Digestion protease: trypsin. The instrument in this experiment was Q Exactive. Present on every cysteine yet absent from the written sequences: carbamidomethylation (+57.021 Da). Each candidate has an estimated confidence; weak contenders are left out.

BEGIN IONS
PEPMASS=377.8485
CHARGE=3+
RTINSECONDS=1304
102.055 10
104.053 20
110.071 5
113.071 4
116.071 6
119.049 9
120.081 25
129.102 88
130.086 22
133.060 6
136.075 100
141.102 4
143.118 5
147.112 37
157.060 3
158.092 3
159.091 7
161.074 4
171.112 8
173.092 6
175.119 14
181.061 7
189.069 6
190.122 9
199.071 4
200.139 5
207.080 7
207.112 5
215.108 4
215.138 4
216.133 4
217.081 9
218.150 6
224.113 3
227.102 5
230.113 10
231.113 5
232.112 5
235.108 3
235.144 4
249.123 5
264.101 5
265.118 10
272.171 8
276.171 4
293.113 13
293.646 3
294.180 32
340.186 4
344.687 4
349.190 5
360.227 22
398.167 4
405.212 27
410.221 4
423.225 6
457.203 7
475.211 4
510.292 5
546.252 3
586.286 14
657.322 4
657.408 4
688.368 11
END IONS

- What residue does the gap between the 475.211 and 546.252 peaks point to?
  A residue mass of 71.037, that of alanine (A), matches the observed gap of 71.041.

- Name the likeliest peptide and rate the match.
  SKDGSAYEFK
Match probability: 99%

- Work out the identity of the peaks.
  imm E	102.055
imm F	120.081
y1-H2O+	129.102
y1-NH3+	130.086
imm Y	136.075
y1+	147.112
int AY-CO	207.112
b2+	216.133
int AY	235.108
b6-NH3++	265.118
y2-H2O+	276.171
int YE	293.113
y4++	293.646
y2+	294.180
y3-H2O+	405.212
y3+	423.225
b5-H2O+	457.203
b5+	475.211
b6+	546.252
y4+	586.286
y5+	657.322